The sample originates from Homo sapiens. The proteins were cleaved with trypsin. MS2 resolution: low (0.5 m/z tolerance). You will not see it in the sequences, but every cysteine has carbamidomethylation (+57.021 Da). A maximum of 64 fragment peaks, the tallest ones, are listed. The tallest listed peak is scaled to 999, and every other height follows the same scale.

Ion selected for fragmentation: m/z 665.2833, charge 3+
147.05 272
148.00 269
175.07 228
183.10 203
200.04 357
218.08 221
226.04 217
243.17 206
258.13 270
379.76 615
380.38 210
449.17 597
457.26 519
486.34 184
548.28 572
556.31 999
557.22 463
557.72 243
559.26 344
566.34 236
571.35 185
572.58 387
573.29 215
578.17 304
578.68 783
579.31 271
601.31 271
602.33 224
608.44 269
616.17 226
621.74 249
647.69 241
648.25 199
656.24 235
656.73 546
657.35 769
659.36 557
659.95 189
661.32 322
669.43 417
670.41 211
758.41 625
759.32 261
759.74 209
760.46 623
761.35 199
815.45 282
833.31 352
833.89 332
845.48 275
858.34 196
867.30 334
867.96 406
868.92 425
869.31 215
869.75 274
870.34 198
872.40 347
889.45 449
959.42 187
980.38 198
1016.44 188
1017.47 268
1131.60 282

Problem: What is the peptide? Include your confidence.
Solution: EGGKDSCEGDSGGPLVCNR
P(correct): 99%

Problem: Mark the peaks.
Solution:
ion	m/z
y1	175.07
b3-H2O	226.04
y6++	379.76
y3	449.17
y4	548.28
y11++	566.34
y12-H2O++	621.74
p-H2O+++	659.36
y5	661.32
y6	758.41
y6 13C	759.32
y7	815.45
y8	872.40
y9	959.42
y11	1131.60

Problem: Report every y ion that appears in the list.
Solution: y1, y3, y4, y5, y6, y7, y8, y9 and y11.

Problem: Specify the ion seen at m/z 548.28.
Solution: Ion: y4. m/z: 548.28. Corresponds to the last 4 residues (VCNR), charge 1+.

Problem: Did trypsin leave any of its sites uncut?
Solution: Cleavage was missed after K4, for a total of 1.